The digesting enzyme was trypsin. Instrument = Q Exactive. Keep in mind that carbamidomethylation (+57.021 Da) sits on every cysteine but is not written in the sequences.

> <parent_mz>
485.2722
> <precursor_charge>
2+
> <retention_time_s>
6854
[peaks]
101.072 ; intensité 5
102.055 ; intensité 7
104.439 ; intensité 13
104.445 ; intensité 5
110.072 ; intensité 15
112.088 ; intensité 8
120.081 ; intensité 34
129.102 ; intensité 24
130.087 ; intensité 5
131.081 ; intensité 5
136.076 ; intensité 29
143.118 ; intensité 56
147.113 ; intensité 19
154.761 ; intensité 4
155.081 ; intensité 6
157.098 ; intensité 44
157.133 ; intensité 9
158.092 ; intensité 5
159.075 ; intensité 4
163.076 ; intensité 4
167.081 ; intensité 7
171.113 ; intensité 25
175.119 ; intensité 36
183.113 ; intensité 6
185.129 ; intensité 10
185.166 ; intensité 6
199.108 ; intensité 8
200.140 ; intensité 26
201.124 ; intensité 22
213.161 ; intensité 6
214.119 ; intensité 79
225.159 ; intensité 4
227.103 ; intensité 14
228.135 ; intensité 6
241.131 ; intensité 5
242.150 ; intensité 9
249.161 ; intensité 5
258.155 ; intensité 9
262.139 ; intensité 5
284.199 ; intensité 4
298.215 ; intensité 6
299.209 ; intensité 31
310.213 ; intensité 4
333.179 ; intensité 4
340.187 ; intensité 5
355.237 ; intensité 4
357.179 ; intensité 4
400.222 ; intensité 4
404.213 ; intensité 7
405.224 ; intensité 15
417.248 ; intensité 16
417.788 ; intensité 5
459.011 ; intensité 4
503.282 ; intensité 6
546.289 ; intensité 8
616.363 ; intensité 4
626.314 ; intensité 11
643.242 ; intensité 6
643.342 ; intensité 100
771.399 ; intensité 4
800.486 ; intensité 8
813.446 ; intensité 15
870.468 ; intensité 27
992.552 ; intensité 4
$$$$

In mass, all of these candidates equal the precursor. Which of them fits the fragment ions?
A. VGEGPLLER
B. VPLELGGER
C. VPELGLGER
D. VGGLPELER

The answer is D.

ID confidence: 0.99
Peak labels:
175.119,y1
417.248,y3
546.289,y4
643.342,y5
813.446,y7
870.468,y8
157.098,b2
214.119,b3
158.092,y1-NH3
400.222,y3-NH3
626.314,y5-NH3
129.102,a2
199.108,internal-PE-CO
227.103,internal-PE
228.135,internal-GGL
340.187,internal-LPE
102.055,imm. E
112.088,imm. R-NH3
Looks chimeric with: AVAILVAADK (2+, m/z 485.80): y1 147.113, b2 171.113, b3 242.150, y2 262.139, y3 333.179, b4 355.237, y4 404.213, y5 503.282, y6 616.363, y8 800.486